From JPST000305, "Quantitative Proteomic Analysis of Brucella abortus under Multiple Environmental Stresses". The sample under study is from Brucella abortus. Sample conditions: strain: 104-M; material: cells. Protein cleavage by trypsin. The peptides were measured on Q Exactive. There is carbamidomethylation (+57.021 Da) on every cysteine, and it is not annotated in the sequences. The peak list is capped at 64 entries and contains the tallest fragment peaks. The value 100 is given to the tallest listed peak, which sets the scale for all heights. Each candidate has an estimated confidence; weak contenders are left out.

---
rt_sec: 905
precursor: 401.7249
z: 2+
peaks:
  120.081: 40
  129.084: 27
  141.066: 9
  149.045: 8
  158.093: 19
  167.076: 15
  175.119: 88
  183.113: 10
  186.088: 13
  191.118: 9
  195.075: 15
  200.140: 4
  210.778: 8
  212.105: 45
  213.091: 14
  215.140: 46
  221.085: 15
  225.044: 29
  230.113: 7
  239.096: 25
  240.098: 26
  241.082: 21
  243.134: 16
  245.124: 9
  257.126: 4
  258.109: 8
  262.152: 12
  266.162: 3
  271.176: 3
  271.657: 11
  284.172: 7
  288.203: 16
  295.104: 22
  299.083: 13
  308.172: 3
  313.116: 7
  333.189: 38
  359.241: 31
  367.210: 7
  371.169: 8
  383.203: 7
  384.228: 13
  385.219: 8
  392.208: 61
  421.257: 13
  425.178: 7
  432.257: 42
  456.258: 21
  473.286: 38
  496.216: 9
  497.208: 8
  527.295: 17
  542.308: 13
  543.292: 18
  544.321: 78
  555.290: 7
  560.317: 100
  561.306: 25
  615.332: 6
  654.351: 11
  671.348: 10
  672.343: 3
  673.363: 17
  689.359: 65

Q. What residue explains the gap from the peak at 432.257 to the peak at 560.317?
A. Spacing 128.060 -> glutamine (Q), residue mass 128.059.

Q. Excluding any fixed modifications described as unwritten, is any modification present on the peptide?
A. No modifications to list.

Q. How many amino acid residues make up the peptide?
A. A total of 7 residues.

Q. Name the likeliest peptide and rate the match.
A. IEQVASR (confident)

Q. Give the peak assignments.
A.
- 175.12: y1+
- 262.15: y2+
- 333.19: y3+
- 432.26: y4+
- 560.32: y5+
- 689.36: y6+
- 243.13: b2+
- 158.09: y1-NH3+
- 245.12: y2-NH3+
- 542.31: y5-H2O+
- 543.29: y5-NH3+
- 271.66: y5-H2O++
- 671.35: y6-H2O+
- 215.14: a2+

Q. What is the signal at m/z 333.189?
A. Ion: y3+. m/z: 333.189. Corresponds to the last 3 residues (ASR), charge 1+.